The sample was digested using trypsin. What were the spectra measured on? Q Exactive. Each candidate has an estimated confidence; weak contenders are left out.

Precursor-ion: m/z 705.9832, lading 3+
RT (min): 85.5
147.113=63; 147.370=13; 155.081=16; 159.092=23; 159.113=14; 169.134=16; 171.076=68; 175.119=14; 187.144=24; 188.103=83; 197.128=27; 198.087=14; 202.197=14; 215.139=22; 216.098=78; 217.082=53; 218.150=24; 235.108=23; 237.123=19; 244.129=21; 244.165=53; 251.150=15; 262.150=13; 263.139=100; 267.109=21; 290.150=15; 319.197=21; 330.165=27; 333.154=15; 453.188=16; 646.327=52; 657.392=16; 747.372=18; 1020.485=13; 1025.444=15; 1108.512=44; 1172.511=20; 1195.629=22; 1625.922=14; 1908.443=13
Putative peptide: NTYWEHIFDDTM[+15.9949]DLTAK
Conf.: 90%
Competing matches: none in contention
Error: +1.1 ppm
Explained intensity: 37%
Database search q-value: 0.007
Observed mass: 2114.928 Da
Order taken from the database: N1-T2, Y3-I7, D9-L14
Assigned peaks: [(147.113, "y1"), (159.092, "Imm-W"), (188.103, "a2"), (198.087, "b2-H2O"), (216.098, "b2"), (218.150, "y2"), (319.197, "y3"), (330.165, "internal DLT"), (453.188, "internal WEH"), (1025.444, "y9"), (1108.512, "y10-CH4SO"), (1172.511, "y10")]